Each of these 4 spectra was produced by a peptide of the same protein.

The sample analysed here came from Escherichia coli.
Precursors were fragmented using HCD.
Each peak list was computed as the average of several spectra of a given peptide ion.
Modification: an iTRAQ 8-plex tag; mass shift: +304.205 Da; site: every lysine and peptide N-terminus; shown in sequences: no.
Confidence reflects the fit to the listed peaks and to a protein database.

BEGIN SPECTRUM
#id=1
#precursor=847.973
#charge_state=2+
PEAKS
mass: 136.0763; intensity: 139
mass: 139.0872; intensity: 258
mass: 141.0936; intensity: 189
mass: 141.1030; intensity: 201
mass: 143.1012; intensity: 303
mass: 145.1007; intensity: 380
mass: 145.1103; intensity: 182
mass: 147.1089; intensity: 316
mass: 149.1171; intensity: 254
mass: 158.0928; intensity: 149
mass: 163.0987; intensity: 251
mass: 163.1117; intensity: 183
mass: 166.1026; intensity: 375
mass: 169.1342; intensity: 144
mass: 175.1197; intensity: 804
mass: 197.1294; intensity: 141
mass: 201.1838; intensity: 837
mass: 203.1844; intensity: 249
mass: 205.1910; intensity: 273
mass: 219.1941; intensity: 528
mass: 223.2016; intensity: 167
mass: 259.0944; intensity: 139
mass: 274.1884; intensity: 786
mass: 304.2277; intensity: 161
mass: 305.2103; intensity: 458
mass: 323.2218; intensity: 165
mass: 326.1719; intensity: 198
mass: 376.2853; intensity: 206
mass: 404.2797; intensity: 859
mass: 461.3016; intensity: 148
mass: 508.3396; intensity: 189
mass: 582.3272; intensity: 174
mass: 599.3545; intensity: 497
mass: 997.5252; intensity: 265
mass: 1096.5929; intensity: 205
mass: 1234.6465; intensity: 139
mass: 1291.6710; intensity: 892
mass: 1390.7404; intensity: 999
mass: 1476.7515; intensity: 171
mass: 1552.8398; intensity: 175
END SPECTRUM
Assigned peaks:
mz,ion
136.0763,imm(Y)
158.0928,y1-NH3
169.1342,int. VP-CO
175.1197,y1
197.1294,int. VP
274.1884,y2
305.2103,intact tag
326.1719,int. PVE
376.2853,a1
404.2797,b1
461.3016,b2
582.3272,y5-NH3
599.3545,y5
997.5252,b7
1096.5929,b8
1234.6465,y11
1291.6710,y12
Best hit: VGGSTYQVPVEVR
Certainty: 0.99

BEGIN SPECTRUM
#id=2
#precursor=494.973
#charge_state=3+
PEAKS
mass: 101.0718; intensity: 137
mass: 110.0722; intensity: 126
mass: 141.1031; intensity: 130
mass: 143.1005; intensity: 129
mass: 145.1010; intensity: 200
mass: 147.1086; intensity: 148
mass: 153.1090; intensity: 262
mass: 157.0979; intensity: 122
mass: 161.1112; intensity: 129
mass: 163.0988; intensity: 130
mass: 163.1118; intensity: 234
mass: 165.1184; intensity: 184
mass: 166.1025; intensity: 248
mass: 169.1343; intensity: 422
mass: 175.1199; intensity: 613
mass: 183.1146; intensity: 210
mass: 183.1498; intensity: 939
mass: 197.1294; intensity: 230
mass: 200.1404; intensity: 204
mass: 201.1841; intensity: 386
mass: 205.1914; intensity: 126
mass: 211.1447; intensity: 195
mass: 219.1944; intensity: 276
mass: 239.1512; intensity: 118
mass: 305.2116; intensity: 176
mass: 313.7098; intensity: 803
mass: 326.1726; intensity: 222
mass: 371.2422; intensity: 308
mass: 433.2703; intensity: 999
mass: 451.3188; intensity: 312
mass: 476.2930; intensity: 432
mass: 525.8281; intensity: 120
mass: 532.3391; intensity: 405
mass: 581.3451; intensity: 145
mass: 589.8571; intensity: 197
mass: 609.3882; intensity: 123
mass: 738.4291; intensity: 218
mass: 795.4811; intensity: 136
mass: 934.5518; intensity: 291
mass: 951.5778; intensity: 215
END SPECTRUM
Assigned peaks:
mz,ion
101.0718,imm(Q)
169.1343,int. VP-CO
175.1199,y1
197.1294,int. VP
305.2116,intact tag
313.7098,y5++
326.1726,int. PVE
371.2422,y3
433.2703,b1
476.2930,y8++
525.8281,y9++
532.3391,b2
581.3451,int. PVEVR
609.3882,y5-NH3
738.4291,y6-NH3
934.5518,y8-NH3
951.5778,y8
Best hit: QVPVEVRPVR
Certainty: 0.99

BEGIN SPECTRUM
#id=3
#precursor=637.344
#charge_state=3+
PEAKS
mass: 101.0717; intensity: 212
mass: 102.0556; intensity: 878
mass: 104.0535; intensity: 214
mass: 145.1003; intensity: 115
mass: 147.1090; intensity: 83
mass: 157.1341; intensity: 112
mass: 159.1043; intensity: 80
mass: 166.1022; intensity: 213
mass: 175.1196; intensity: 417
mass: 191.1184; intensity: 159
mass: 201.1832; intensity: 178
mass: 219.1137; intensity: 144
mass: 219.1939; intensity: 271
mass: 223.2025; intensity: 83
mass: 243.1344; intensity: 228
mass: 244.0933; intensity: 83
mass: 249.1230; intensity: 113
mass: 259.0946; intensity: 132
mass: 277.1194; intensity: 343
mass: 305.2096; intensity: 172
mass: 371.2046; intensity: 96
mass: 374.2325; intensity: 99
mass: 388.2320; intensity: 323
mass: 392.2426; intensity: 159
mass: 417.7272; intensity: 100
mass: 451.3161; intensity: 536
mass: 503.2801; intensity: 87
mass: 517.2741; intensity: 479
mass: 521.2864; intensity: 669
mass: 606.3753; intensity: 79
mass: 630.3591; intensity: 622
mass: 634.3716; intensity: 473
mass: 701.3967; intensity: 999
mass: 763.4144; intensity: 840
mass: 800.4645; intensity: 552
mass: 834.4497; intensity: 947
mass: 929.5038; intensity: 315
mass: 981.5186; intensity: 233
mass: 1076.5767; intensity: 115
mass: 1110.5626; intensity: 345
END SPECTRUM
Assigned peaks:
mz,ion
102.0556,imm(E)
175.1196,y1
191.1184,int. AF-CO
219.1137,int. AF
243.1344,int. EL
244.0933,int. EN
249.1230,int. FE-CO
277.1194,int. FE
305.2096,intact tag
371.2046,y3-NH3
388.2320,y3
392.2426,b1
503.2801,b2-H2O
517.2741,y4
521.2864,b2
606.3753,a3
630.3591,y5
634.3716,b3
701.3967,y6
763.4144,b4
800.4645,y7
834.4497,b5
929.5038,y8
981.5186,b6
1076.5767,y9
1110.5626,b7
Best hit: SELEAFEVALENVR
Certainty: 0.99

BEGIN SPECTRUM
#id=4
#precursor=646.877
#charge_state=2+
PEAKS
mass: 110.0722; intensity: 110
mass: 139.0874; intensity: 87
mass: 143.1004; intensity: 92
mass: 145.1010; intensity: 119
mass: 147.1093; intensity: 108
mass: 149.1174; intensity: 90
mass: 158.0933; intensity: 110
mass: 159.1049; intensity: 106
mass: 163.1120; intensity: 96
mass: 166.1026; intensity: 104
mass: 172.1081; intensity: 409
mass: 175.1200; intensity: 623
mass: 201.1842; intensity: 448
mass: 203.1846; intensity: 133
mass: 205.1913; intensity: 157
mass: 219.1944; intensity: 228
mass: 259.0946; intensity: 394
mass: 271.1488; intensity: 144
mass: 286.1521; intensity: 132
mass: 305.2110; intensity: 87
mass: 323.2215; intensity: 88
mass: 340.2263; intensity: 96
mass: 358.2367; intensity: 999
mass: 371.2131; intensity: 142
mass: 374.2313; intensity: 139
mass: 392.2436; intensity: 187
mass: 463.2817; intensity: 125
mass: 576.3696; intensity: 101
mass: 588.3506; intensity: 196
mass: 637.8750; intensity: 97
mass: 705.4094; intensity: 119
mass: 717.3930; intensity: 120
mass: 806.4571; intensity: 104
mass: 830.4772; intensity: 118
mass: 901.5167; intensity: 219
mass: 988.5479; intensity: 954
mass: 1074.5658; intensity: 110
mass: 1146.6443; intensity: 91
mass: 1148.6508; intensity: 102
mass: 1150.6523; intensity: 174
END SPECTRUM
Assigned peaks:
mz,ion
158.0933,y1-NH3
175.1200,y1
286.1521,y2-NH3
305.2110,intact tag
392.2436,b1
463.2817,b2
576.3696,b3
588.3506,y5
637.8750,p-H2O++
705.4094,b4
717.3930,y6
806.4571,b5
830.4772,y7
901.5167,y8
Best hit: SALETLAQR
Certainty: 0.99

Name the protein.
Small ribosomal subunit protein uS7 (rpsG, P02359).

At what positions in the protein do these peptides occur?
SALETLAQR (45-53), SELEAFEVALENVR (57-70), VGGSTYQVPVEVR (80-92), QVPVEVRPVR (86-95).

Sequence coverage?
In residues: 39 of 179, or 22%.